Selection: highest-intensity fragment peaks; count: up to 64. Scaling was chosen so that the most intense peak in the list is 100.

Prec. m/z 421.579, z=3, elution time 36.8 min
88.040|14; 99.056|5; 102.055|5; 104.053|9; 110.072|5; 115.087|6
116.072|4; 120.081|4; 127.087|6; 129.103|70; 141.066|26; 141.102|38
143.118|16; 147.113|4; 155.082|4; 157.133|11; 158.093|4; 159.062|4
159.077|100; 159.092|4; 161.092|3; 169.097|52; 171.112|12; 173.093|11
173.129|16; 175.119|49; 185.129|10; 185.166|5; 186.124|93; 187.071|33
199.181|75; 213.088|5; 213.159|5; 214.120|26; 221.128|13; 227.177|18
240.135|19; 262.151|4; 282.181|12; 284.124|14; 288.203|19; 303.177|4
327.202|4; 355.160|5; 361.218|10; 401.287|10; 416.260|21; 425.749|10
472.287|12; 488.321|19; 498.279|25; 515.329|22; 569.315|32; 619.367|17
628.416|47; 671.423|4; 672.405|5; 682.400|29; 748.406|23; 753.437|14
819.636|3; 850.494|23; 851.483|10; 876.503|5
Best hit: LLADPALAHVSR
Conf.: 0.99
Matched intensity: 29% | Bonds covered: 9 of 11 | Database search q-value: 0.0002
Ions assigned:
* 88.04 = imm D
* 110.07 = imm H
* 158.09 = y1-NH3+
* 175.12 = y1+
* 199.18 = a2+
* 227.18 = b2+
* 262.15 = y2+
* 282.18 = PAL internal
* 284.12 = ADP internal
* 355.16 = ADPA internal
* 361.22 = y3+
* 425.75 = y8++
* 498.28 = y4+
* 569.32 = y5+
* 682.40 = y6+
* 753.44 = y7+
* 850.49 = y8+
Likely interfering peptide: NVLVIGAR, charge 2, m/z 421.27; its peaks: b2+ 214.12, y3+ 303.18, b3+ 327.20, y4+ 416.26, y5+ 515.33, y6+ 628.42

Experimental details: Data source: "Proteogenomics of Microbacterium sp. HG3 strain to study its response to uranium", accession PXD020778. Species: Microbacterium sp. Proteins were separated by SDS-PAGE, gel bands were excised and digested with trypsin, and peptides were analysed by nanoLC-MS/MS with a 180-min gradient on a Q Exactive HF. Sample details: strain: HG3. Proteins were digested with trypsin. Analysis was carried out on Q Exactive HF.